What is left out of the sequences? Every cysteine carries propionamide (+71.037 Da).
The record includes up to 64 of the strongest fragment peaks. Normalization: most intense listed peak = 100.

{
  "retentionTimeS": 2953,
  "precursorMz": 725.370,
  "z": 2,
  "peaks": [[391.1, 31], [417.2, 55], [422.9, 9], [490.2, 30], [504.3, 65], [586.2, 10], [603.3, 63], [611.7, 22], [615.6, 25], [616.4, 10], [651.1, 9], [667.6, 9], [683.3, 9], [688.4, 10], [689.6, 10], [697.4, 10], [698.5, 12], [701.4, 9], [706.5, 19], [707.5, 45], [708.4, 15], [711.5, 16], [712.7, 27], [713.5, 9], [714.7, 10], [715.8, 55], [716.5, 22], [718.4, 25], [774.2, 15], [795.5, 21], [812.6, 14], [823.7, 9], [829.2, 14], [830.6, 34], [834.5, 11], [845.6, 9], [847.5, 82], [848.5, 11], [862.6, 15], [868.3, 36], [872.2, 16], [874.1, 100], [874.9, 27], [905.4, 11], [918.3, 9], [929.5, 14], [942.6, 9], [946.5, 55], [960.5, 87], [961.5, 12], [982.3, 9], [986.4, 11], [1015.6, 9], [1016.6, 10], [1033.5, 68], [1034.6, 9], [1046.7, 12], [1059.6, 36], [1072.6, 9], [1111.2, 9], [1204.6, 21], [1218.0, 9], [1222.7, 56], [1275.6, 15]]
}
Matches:
1. NIYVLEDVSGNAR, probability 0.99
Modifications: none
Elemental formula: C62H100N18O22
Theoretical neutral mass: 1448.7260 Da
Intensity explained: 50%
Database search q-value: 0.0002
Order not shown by the fragments: N1-I2, G10-N11
Explained peaks: 960.5 (y9) | 847.5 (y8) | 1033.5 (b9) | 504.3 (y5) | 603.3 (y6) | 1222.7 (y11) | 417.2 (y4) | 946.5 (b8) | 1059.6 (y10) | 391.1 (b3) | 490.2 (b4) | 718.4 (y7) | 1204.6 (b11) | 1275.6 (b12) | 929.5 (b8-17) | 961.5 (y9 M+1) | 848.5 (y8 M+1) | 1016.6 (b9-17) | 1015.6 (b9-18) | 1034.6 (b9 M+1) | 1072.6 (b10-18) | 701.4 (y7-17)

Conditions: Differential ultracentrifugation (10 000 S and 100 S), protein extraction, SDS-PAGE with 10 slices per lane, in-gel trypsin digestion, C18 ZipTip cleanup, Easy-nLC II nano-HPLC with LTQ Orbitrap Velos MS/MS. Digestion was done with trypsin. How were the spectra acquired? On LTQ Orbitrap Velos, using CID. Fragments were measured at unit resolution, so match them within 0.5 m/z.